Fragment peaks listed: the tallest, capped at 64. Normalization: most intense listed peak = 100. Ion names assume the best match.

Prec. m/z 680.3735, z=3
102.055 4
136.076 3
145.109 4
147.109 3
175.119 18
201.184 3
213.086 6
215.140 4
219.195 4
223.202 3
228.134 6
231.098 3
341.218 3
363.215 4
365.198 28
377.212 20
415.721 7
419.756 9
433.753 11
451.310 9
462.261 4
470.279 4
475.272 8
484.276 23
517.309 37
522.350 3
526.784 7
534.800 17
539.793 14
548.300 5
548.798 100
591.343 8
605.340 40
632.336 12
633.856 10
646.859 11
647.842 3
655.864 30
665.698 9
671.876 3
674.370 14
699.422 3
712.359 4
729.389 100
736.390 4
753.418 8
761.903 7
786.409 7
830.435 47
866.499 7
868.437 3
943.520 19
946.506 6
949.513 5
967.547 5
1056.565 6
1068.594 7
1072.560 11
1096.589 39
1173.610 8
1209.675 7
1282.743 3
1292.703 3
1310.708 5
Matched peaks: 175.119 is y1, 517.309 is y4, 632.336 is y5, 729.389 is y6, 365.198 is y6(2+), 830.435 is y7, 415.721 is y7(2+), 943.520 is y8, 1072.560 is y9, 1173.610 is y10, 753.418 is b3, 377.212 is b3(2+), 866.499 is b4, 433.753 is b4(2+), 967.547 is b5, 484.276 is b5(2+), 1096.589 is b6, 548.798 is b6(2+), 1209.675 is b7, 605.340 is b7(2+), 1310.708 is b8, 655.864 is b8(2+), 761.903 is b10(2+), 712.359 is y6-NH3, 736.390 is b3-NH3, 475.272 is b5-H2O(2+), 539.793 is b6-H2O(2+), 1292.703 is b8-H2O, 646.859 is b8-H2O(2+), 1068.594 is a6, 674.370 is p-H2O(3+), 213.086 is internal PD, 215.140 is internal IT, 231.098 is internal TE, 102.055 is Imm-E, 136.076 is Imm-Y
Best candidate: (itraq8)-RYEITEITPDTQIR (0.99)
Bond coverage: 9 of 13; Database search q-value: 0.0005; Protein: Band 7 domain-containing protein (PTTT1_LOCUS1349, A0A8J9SD25); Species: Phaeodactylum tricornutum; Precursor neutral mass: 2038.099 Da; Residues whose order the peaks leave open: R1-E3, T11-I13

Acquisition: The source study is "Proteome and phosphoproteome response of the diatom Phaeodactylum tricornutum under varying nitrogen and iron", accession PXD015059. Sample from Phaeodactylum tricornutum. Conditions of this sample: material: cells. Protease for the digest: trypsin. The instrument in this experiment was LTQ Orbitrap Velos.